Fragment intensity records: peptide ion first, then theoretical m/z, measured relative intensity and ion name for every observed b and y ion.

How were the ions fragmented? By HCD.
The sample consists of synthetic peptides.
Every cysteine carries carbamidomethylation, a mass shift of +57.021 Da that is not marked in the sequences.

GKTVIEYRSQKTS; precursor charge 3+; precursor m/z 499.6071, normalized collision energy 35
106.050/8 y1
186.124/100 b2
207.098/27 y2
287.171/14 b3
335.193/9 y3
386.240/8 b4
435.227/14 y7++
556.291/35 y9++
581.814/6 b10++
605.825/18 y10++
645.862/3 b11++
656.349/36 y11++
706.384/7 y6
869.448/20 y7
998.490/35 y8
1111.574/42 y9

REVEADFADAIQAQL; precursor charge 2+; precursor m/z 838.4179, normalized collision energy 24
260.160/44 y2
286.151/2 b2
331.198/32 y3
385.219/5 b3
459.256/38 y4
459.719/6 b8++
514.262/7 b4
517.233/34 b9++
552.751/66 b10++
572.340/8 y5
585.299/8 b5
609.293/47 b11++
643.377/3 y6
673.323/26 b12++
700.326/19 b6
708.841/53 b13++
758.404/2 y7
772.871/12 b14++
847.394/14 b7
918.432/19 b8
976.510/2 y9
1033.458/25 b9
1104.496/64 b10
1217.580/100 b11
1345.638/53 b12
1416.675/47 b13

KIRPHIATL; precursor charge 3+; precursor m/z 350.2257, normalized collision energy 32
132.102/52 y1
233.150/11 y2
316.703/87 b5++
373.245/29 b6++
398.287/11 b3
408.764/21 b7++
459.288/3 b8++
495.340/2 b4
632.399/100 b5
745.483/3 b6
816.520/2 b7

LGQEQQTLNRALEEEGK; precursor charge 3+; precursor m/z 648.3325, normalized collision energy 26
147.113/3 y1
171.113/13 b2
204.134/12 y2
299.171/17 b3
333.177/3 y3
428.214/7 b4
462.219/3 y4
523.267/11 y9++
556.273/2 b5
579.809/12 y10++
591.262/6 y5
620.326/3 b11++
630.333/29 y11++
694.362/33 y12++
704.346/3 y6
741.389/2 b13++
758.392/52 y13++
775.383/2 y7
805.910/3 b14++
822.913/88 y14++
870.432/3 b15++
886.942/29 y15++
915.453/100 y16++
1158.611/2 y10

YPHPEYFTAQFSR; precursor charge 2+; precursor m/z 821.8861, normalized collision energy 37
175.119/8 y1
261.123/3 b2
262.151/2 y2
394.174/1 b6++
398.182/25 b3
409.219/4 y3
537.278/2 y4
608.315/6 y5
623.299/3 y10++
691.314/3 b11++
691.828/2 y11++
709.363/12 y6
856.431/14 y7
1019.495/32 y8
1148.537/20 y9
1245.590/100 y10
1382.649/11 y11

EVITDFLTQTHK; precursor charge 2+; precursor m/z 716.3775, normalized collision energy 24
147.113/8 y1
229.118/75 b2
284.172/9 y2
342.202/23 b3
385.219/14 y3
437.743/3 y7++
443.250/9 b4
495.256/7 y8++
513.278/11 y4
545.780/39 y9++
558.277/8 b5
602.322/100 y10++
614.326/37 y5
651.856/9 y11++
705.345/10 b6
727.410/26 y6
818.429/4 b7
874.478/25 y7
919.477/2 b8
989.505/28 y8
1090.553/61 y9
1203.637/25 y10
1285.642/2 b11

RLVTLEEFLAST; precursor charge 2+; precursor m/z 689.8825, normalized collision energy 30
120.066/19 y1
207.098/34 y2
278.135/3 y3
356.721/4 b6++
369.261/6 b3
391.219/2 y4
421.243/27 b7++
470.309/3 b4
494.777/26 b8++
551.319/14 b9++
583.393/9 b5
586.837/4 b10++
630.353/2 b11++
712.435/15 b6
841.478/75 b7
988.546/100 b8
1101.630/46 b9
1172.667/49 b10
1259.699/2 b11

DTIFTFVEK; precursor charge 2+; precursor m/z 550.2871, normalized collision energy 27
147.113/4 y1
217.082/25 b2
276.155/9 y2
330.166/10 b3
375.224/7 y3
442.250/8 y7++
477.234/3 b4
522.292/11 y4
578.282/1 b5
623.340/38 y5
770.408/100 y6
883.492/36 y7

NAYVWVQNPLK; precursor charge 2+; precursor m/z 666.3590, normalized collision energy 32
147.113/7 y1
186.087/34 b2
260.197/3 y2
349.151/93 b3
357.250/29 y3
442.753/3 y7++
448.219/10 b4
471.293/19 y4
599.351/23 y5
634.298/4 b5
698.420/35 y6
733.367/1 b6
884.499/100 y7
983.567/52 y8
1146.631/24 y9

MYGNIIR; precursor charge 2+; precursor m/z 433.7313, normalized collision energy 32
175.119/13 y1
288.203/5 y2
295.111/3 b2
352.133/1 b3
401.287/4 y3
515.330/7 y4
572.352/100 y5
735.415/65 y6